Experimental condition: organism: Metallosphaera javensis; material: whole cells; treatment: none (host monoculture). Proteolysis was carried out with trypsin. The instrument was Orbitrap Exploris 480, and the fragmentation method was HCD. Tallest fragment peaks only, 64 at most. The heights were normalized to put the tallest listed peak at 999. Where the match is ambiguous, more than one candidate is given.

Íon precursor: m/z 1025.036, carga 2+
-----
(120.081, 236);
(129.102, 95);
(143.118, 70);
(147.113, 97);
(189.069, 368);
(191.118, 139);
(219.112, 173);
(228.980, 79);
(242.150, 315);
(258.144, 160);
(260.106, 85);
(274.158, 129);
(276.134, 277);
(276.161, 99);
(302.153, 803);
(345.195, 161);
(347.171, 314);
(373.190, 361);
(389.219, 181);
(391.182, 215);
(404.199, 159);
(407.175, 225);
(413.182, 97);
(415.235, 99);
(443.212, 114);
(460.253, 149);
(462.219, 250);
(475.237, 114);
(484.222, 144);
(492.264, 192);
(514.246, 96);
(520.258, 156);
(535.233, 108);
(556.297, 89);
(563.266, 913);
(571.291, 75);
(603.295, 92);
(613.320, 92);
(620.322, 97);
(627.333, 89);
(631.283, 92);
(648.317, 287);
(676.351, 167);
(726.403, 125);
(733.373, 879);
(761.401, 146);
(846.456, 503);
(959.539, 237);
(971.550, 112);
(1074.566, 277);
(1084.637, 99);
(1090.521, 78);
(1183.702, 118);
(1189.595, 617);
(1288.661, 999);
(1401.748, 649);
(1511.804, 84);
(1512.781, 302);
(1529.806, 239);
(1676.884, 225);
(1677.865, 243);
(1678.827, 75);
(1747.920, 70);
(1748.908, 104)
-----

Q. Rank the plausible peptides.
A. MGIAFQIVDDILGITADEK, probability 0.99

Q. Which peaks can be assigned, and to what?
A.
y1: 147.11
y3: 391.18
y4: 462.22
y5: 563.27
y6: 676.35
y7: 733.37
y8: 846.46
y9: 959.54
y10: 1074.57
y11: 1189.60
y12: 1288.66
y13: 1401.75
y14: 1529.81
y15: 1676.88
y16: 1747.92
b2: 189.07
b3: 302.15
b4: 373.19
b5: 520.26
b6: 648.32
b7: 761.40
b10: 1090.52
y1-H2O: 129.10
y2-H2O: 258.14
y14-H2O: 1511.80
y14-NH3: 1512.78
a3: 274.16
a4: 345.20
a5: 492.26
a6: 620.32
int(AF-CO): 191.12
int(AF): 219.11
int(QI): 242.15
int(FQ): 276.13
int(AFQ): 347.17
int(FQI): 389.22
int(IVDD): 443.21
int(IAFQ): 460.25
immonium F: 120.08

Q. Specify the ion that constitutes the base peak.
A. Peak at m/z 1288.661, assigned y12: the last 12 residues (VDDILGITADEK), charge 1+.

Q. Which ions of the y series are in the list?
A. y1, y3, y4, y5, y6, y7, y8, y9, y10, y11, y12, y13, y14, y15 and y16.